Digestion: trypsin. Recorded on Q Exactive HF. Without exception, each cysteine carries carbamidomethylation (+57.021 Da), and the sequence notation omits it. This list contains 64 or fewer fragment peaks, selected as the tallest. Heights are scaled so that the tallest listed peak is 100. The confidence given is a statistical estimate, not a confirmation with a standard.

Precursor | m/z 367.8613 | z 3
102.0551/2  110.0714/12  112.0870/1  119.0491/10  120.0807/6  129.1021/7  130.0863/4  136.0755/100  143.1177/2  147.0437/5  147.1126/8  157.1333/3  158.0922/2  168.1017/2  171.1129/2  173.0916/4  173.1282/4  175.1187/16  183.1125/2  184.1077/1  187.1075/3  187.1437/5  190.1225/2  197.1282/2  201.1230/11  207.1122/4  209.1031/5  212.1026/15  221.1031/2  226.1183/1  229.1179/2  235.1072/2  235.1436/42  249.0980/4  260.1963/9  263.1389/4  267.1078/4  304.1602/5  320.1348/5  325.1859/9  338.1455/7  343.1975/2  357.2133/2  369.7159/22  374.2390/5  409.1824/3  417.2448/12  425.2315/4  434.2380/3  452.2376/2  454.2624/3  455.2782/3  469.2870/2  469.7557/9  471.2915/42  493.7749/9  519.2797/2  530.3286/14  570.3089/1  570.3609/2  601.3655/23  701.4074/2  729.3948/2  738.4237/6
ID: YAEHALLER, confident, 99%
PTMs: none
Elemental formula: C49H76N14O15
Precursor error: +0.6 ppm
Precursor neutral mass: 1100.562 Da
Residues whose order the peaks leave open: none
Matched peaks:
102.0551/2[E immonium]  110.0714/12[H immonium]  112.0870/1[R-NH3 immonium]  119.0491/10[none]  120.0807/6[none]  129.1021/7[none]  130.0863/4[none]  136.0755/100[Y immonium]  143.1177/2[none]  147.0437/5[none]  147.1126/8[none]  157.1333/3[none]  158.0922/2[y1-NH3]  168.1017/2[none]  171.1129/2[none]  173.0916/4[none]  173.1282/4[none]  175.1187/16[y1]  183.1125/2[none]  184.1077/1[none]  187.1075/3[none]  187.1437/5[none]  190.1225/2[none]  197.1282/2[none]  201.1230/11[none]  207.1122/4[a2]  209.1031/5[internal HA]  212.1026/15[none]  221.1031/2[none]  226.1183/1[none]  229.1179/2[none]  235.1072/2[b2]  235.1436/42[none]  249.0980/4[internal EH-H2O]  260.1963/9[none]  263.1389/4[none]  267.1078/4[internal EH]  304.1602/5[y2]  320.1348/5[internal AEH-H2O]  325.1859/9[none]  338.1455/7[internal AEH]  343.1975/2[none]  357.2133/2[none]  369.7159/22[y6^2]  374.2390/5[none]  409.1824/3[internal AEHA]  417.2448/12[y3]  425.2315/4[y7-H2O^2]  434.2380/3[y7^2]  452.2376/2[none]  454.2624/3[none]  455.2782/3[none]  469.2870/2[none]  469.7557/9[y8^2]  471.2915/42[none]  493.7749/9[none]  519.2797/2[none]  530.3286/14[y4]  570.3089/1[none]  570.3609/2[none]  601.3655/23[y5]  701.4074/2[none]  729.3948/2[none]  738.4237/6[y6]